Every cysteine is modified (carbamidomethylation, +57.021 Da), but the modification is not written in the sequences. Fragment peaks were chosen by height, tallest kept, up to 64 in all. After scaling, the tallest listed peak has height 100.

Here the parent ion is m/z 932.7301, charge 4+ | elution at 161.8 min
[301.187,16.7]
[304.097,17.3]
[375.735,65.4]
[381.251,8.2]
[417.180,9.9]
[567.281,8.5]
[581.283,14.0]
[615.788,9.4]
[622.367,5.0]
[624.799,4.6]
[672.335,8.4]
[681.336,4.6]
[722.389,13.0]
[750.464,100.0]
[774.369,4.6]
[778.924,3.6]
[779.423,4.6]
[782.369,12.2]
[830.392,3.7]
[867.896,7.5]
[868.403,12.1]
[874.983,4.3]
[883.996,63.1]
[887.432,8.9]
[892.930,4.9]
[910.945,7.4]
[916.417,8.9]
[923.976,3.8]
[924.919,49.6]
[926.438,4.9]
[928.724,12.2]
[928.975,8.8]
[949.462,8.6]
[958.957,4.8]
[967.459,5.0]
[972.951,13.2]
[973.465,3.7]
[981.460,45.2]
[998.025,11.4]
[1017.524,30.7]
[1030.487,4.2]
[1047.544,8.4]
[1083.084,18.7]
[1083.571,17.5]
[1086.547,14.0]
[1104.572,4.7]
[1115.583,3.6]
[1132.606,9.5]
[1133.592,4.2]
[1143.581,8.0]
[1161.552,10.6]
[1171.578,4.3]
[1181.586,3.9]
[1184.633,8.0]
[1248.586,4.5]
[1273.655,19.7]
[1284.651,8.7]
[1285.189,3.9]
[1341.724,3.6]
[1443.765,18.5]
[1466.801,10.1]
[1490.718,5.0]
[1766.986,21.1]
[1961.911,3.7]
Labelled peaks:
y3	301.187
b2	304.097
y7^2+	375.735
int PLIG	381.251
b3	417.180
b10^2+	581.283
b11-H2O^2+	615.788
b11^2+	624.799
b12-H2O^2+	672.335
b12^2+	681.336
y14^2+	722.389
y7	750.464
y15^2+	778.924
y15^2+ isotope	779.423
b14^2+	782.369
b16^2+	867.896
b16^2+ isotope	868.403
y17-H2O^2+	874.983
y17^2+	883.996
b17-NH3^2+	916.417
b17^2+	924.919
b18-NH3^2+	972.951
b18^2+	981.460
y21^2+	1083.084
b20^2+	1086.547
y32^3+	1104.572
y10	1115.583
b10	1161.552
b22^2+	1171.578
b11	1248.586
y12	1273.655
y14	1443.765
y17	1766.986
b18	1961.911
Putative peptide: [+42.0106]-M[+15.9949]NLSAAHHQISLSDGNNIPLIGLGTYSDPRPVPGK
Certainty: 90%
Monoisotopic mass: 3726.8788 Da; Cleavages seen: 16 of 34; Protein match: Aldo-keto reductase family 1 member D1 (Akr1d1, Q8VCX1); Taxon: Mus musculus; Residues whose order the peaks leave open: M1-N2, S4-I10, S13-D14, G15-N16, P19-L20, G24-T25, Y26-D28, P29-V32, P33-K35

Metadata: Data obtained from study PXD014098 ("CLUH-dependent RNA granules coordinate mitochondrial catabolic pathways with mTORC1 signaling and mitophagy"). The sample was obtained from Mus musculus. Recorded for this sample: material: primary hepatocytes; genotype: liver-specific Cluh knockout. Digest: trypsin. For these measurements the instrument was Q Exactive and fragmentation was done by HCD.